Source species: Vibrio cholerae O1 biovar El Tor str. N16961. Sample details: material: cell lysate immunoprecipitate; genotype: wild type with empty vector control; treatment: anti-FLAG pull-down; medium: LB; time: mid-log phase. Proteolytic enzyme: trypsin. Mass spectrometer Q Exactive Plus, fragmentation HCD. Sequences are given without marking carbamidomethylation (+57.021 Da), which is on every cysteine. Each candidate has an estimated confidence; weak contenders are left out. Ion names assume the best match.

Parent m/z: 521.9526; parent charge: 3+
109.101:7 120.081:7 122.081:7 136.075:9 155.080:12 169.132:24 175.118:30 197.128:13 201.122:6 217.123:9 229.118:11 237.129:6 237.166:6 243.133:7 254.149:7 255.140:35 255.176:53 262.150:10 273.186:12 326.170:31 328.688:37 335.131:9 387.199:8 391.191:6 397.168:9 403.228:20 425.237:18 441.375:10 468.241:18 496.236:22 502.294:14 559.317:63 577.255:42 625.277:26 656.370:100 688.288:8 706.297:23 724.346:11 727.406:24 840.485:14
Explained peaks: 155.080 (int(PG)), 169.132 (int(PV-CO)), 175.118 (y1), 197.128 (int(PV)), 201.122 (int(VE-CO)), 229.118 (int(VE)), 254.149 (int(PGV)), 326.170 (int(PVE)), 328.688 (y6(2+)), 397.168 (b4), 403.228 (y3), 425.237 (int(PVEV)), 468.241 (a5), 496.236 (b5), 502.294 (y4), 559.317 (y5), 625.277 (b6), 656.370 (y6), 724.346 (b7), 727.406 (y7), 840.485 (y8)
Peptide: (-17.03)-QTSPVEVIAPGVIDR
Posterior probability: 99%
PTMs: cyclisation to pyroglutamate on the N-terminus
Elemental formula: C69H114N18O23
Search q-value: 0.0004
Source protein: ATP synthase subunit alpha (atpA, Q9KNH3)
Position in protein: 125-139
Stretches of unproven order: Q1-P4, I13-D14